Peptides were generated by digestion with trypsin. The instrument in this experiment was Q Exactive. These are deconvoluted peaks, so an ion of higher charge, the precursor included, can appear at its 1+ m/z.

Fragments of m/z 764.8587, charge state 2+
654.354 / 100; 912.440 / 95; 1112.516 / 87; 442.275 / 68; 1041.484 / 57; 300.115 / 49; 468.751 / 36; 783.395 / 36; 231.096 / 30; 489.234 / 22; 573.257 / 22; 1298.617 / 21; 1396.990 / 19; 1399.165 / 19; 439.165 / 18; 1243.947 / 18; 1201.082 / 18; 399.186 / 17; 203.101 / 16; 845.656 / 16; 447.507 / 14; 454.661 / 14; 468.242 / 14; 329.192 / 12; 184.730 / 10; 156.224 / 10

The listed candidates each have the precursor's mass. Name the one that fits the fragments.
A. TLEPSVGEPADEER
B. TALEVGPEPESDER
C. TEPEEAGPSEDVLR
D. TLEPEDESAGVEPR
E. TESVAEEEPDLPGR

Best fit: E

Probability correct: 99%
Matched peaks:
| m/z | ion |
|---|---|
| 654.354 | y6 |
| 912.440 | y8 |
| 1112.516 | y10 |
| 442.275 | y4 |
| 1041.484 | y9 |
| 300.115 | b3-H2O |
| 783.395 | y7 |
| 231.096 | b2 |
| 1298.617 | y12 |
| 399.186 | b4-H2O |
| 203.101 | a2 |
| 329.192 | y3 |